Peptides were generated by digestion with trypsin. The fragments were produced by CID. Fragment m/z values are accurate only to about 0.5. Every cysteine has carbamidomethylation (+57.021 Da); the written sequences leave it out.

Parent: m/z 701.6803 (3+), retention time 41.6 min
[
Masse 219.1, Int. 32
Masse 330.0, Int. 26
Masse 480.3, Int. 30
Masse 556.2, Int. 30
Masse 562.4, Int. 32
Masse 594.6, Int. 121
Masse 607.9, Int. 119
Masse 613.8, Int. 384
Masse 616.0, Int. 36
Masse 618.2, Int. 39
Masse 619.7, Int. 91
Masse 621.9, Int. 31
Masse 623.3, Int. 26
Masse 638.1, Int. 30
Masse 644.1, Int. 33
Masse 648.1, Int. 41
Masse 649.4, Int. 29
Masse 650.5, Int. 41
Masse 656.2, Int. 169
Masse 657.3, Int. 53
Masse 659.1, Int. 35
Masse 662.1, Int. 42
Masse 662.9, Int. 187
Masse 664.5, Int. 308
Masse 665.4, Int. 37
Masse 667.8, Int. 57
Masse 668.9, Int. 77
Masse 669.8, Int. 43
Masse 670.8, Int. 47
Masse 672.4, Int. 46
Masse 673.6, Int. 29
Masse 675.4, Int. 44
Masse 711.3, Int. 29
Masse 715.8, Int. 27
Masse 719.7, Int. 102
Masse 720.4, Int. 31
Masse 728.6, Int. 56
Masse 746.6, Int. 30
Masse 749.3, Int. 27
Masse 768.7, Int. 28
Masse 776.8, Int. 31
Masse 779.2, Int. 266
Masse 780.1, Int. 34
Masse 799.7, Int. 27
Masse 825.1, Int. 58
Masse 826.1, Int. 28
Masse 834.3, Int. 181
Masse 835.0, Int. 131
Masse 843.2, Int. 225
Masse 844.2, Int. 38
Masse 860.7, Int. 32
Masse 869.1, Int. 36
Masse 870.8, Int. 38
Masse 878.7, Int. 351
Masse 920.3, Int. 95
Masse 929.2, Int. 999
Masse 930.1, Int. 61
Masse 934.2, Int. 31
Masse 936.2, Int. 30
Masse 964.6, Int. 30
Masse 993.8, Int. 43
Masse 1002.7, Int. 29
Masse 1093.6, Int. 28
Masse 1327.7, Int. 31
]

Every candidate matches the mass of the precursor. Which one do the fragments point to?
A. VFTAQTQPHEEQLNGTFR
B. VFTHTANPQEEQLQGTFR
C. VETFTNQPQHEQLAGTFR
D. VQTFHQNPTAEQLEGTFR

Best fit: A
Series b and y, matched ions: 16 for A, 8 for B, 8 for C and 5 for D.

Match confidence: 99%
Peak identities: {"929.2": "y16(2+)", "613.8": "y16-H2O(3+)", "878.7": "y15(2+)", "664.5": "y11(2+)", "779.2": "y13(2+)", "843.2": "y14(2+)", "662.9": "y17-H2O(3+)", "834.3": "y14-H2O(2+) or y14-NH3(2+)", "719.7": "y12-H2O(2+) or y12-NH3(2+)", "920.3": "y16-H2O(2+) or y16-NH3(2+)", "619.7": "y16(3+)", "728.6": "y12(2+)", "616.0": "y10(2+)", "219.1": "a2", "1327.7": "y11", "480.3": "y4", "964.6": "y8", "1002.7": "y17(2+)", "1093.6": "y9"}